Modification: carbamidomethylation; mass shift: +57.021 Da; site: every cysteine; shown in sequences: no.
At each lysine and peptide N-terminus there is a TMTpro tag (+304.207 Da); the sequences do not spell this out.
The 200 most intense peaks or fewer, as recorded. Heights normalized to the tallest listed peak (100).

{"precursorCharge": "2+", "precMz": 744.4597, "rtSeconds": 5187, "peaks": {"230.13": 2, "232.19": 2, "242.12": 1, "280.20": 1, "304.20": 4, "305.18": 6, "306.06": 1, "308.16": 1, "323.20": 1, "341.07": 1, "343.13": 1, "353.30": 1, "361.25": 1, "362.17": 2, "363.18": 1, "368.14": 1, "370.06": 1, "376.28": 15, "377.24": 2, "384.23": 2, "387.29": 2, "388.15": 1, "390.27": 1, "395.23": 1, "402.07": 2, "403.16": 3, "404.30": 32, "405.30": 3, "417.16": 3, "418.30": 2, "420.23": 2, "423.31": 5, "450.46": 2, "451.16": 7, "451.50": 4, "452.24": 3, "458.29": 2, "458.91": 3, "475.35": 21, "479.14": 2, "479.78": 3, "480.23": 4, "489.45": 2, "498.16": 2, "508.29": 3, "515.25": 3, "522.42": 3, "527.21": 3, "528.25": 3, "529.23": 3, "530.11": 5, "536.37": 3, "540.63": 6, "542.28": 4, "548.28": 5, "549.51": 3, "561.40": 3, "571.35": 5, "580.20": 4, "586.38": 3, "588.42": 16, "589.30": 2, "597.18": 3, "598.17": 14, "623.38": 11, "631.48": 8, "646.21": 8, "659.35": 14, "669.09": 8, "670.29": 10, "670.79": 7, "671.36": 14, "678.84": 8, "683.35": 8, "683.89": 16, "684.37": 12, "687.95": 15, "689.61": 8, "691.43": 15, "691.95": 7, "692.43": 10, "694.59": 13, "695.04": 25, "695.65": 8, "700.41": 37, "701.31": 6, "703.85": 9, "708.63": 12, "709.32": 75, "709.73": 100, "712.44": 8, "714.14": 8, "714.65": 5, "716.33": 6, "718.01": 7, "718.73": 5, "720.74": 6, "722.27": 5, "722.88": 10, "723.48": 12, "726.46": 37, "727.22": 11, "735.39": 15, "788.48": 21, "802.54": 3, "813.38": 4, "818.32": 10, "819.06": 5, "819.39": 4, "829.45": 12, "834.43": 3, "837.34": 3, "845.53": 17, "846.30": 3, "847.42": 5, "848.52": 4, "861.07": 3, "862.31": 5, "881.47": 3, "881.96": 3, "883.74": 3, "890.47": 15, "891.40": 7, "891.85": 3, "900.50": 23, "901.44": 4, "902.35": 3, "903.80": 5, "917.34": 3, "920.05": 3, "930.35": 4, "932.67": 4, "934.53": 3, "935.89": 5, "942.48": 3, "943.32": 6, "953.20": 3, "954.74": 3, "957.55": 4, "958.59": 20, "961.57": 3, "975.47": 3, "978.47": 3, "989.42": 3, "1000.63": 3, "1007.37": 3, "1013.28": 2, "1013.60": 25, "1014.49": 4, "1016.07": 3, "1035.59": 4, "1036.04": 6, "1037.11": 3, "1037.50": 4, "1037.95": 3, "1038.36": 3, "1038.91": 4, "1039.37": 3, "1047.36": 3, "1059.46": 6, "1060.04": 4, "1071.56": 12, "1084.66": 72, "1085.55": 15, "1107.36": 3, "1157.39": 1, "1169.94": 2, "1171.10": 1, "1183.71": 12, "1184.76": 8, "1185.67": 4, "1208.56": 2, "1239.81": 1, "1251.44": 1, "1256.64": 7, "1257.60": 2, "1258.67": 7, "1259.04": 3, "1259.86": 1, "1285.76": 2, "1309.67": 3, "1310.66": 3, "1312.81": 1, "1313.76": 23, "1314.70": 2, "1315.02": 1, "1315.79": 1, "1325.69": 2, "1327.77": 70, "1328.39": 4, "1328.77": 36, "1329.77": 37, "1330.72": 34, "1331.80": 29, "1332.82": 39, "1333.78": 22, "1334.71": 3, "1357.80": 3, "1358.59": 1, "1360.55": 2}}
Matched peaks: 304.20 -> y(2) +ER; 417.16 -> y(3) +I; 700.41 -> y(6) +GIL; 829.45 -> y(7) +E; 900.50 -> y(8) +A; 1013.60 -> y(9) +L; 1084.66 -> y(10) +A; 404.30 -> b(1) +V; 475.35 -> b(2) +A; 588.42 -> b(3) +L; 659.35 -> b(4) +A; 788.48 -> b(5) +E; 845.53 -> b(6) +G; 958.59 -> b(7) +I; 1071.56 -> b(8) +L; 1313.76 -> b(10) +IE; 376.28 -> a(1); 631.48 -> a(4); 735.39 -> p-H2O 2+; 405.30 -> b(1) isotope; 589.30 -> b(3) isotope; 701.31 -> y(6) isotope; 901.44 -> y(8) isotope; 1014.49 -> y(9) isotope; 1085.55 -> y(10) isotope; 1314.70 -> b(10) isotope
Proposed sequence: VALAEGILIER
Reliability: 99%
Modified residues: only the fixed ones | Chemical formula: C61[13C]7H119N15[15N]2O19 | Calculated mass: 1486.9044 Da | Bond coverage: 10 of 10 | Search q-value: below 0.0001 | Source protein: ANTAR domain-containing protein (KY5_7909c, A0A291QN21) | Species: Streptomyces formicae | Neutral mass: 1486.905 Da | Residues whose order the peaks leave open: none

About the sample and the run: Sample origin: Streptomyces formicae. The sample: material: whole-cell biomass; medium: SFM agar; time: 5 days growth. Digestion protease: trypsin. Instrument: Orbitrap Eclipse (fragmentation by CID). The fragment scans are low resolution (about ±0.5 m/z).